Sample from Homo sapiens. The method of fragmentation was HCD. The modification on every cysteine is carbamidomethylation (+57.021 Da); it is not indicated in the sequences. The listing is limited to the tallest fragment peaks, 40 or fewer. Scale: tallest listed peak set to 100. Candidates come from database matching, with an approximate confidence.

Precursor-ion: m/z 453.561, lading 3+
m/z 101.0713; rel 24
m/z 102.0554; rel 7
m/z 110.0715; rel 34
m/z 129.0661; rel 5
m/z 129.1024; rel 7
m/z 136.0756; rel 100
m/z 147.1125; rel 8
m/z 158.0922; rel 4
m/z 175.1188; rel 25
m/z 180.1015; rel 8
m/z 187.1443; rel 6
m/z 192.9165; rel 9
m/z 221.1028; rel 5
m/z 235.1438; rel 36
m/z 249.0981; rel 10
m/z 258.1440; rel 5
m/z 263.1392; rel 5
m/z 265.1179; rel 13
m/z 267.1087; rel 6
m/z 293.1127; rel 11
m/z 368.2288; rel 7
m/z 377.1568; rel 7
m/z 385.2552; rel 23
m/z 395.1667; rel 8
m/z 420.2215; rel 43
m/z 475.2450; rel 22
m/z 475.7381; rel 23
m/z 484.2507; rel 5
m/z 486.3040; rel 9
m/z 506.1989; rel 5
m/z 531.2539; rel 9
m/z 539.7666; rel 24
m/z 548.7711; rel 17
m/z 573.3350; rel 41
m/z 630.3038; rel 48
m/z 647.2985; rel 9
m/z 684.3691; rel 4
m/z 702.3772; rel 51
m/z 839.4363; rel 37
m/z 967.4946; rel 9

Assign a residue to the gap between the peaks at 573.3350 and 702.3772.
Subtraction gives 129.0422, which matches the residue mass of glutamate (E) (129.0426).

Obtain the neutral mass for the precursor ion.
1357.661 Da; that is (m/z − 1.00728) times 3.

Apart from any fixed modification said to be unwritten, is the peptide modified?
No modifications to list.

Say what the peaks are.
- y1+, 175.12
- y3+, 385.26
- y4+, 486.30
- y5+, 573.34
- y6+, 702.38
- y7+, 839.44
- y7++, 420.22
- y8+, 967.49
- y8++, 484.25
- y9++, 548.77
- y10++, 630.30
- b2+, 263.14
- y1-NH3+, 158.09
- y3-NH3+, 368.23
- y6-H2O+, 684.37
- y8-H2O++, 475.25
- y8-NH3++, 475.74
- y9-H2O++, 539.77
- a2+, 235.14
- HE-H2O internal, 249.10
- YE-CO internal, 265.12
- HE internal, 267.11
- YE internal, 293.11
- EQH-H2O internal, 377.16
- EQH internal, 395.17
- imm(Q), 101.07
- imm(E), 102.06
- imm(H), 110.07
- imm(Y), 136.08

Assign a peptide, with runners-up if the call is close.
VYEQHESTPLR (high)

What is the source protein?
Fibronectin (FN1, P02751), residues 1432 to 1442.

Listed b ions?
b2.